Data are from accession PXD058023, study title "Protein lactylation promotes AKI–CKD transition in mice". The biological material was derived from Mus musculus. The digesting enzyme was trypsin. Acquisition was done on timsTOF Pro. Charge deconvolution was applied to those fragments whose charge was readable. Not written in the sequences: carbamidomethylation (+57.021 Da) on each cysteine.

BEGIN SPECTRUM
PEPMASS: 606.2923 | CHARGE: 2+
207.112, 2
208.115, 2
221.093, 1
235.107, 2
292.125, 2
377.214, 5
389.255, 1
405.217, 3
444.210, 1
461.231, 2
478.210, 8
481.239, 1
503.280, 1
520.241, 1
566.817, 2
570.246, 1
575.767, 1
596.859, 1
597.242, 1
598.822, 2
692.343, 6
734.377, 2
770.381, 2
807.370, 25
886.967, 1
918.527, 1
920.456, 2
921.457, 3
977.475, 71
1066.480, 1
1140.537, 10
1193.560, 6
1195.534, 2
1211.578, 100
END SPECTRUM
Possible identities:
1) AYGLDK[hydroxyisobutyryl]SEDK, 90%
PTMs: hydroxyisobutyrylation on K6; Theoretical neutral mass: 1210.5717 Da; Mass error: -1.4 ppm; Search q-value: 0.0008; Species: Mus musculus; Observed mass: 1210.570 Da; Specificity: one end was not made by the enzyme; Stretches of unproven order: S7-K10
Peak labels: 1211.58 is prec; 977.48 is y8; 807.37 is y6; 1140.54 is y9; 478.21 is y4; 692.34 is y5; 377.21 is a4; 405.22 is b4; 235.11 is b2; 207.11 is a2; 734.38 is b6; 920.46 is y7; 292.13 is b3; 520.24 is b5; 221.09 is internal YG